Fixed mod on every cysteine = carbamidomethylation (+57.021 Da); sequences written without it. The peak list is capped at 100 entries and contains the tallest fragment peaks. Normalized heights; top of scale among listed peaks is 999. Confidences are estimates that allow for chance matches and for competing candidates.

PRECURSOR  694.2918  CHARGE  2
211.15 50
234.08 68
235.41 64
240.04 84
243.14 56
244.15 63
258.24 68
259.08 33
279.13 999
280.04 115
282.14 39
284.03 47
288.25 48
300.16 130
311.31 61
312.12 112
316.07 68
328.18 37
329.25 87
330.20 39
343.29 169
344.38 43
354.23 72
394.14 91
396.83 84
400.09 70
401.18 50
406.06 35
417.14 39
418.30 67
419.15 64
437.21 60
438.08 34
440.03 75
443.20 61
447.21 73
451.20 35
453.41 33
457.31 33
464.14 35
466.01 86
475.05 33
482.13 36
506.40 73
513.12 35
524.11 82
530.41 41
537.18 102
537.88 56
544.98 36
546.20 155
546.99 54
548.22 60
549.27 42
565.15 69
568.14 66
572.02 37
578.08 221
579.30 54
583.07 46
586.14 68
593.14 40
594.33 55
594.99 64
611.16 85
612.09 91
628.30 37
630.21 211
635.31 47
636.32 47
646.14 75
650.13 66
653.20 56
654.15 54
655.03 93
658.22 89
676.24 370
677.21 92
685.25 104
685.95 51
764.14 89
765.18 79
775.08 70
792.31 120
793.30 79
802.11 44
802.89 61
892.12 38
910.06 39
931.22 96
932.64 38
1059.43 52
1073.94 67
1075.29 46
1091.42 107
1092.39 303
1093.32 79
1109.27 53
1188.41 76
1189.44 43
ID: QAEQESHPSDPY
Posterior probability: 99%
Formula: C58H82N16O24
Calculated mass: 1386.5688 Da
Matched intensity: 33%
Backbone bonds with an ion: 7 of 11
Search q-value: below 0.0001
From protein: Catalase X (katX, P94377)
Location: 536-547
Organism: Bacillus subtilis
Fragment ions: 279.13 (y2) | 312.12 (b3-NH3) | 329.25 (b3) | 394.14 (y3) | 568.14 (b5-H2O) | 578.08 (y5) | 586.14 (b5) | 630.21 (y11 2+) | 685.25 (parent-H2O 2+) | 792.31 (b7-H2O) | 931.22 (y8) | 1059.43 (y9) | 1091.42 (b10-H2O) | 1092.39 (b10-NH3) | 1093.32 (b10-NH3 M+1)

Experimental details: The sample was taken from Bacillus subtilis subsp. subtilis NCIB 3610 = ATCC 6051 = DSM 10. Peptides were generated by digestion with trypsin. Dissociation method: HCD. Low-resolution MS/MS; allow 0.5 m/z on fragment masses.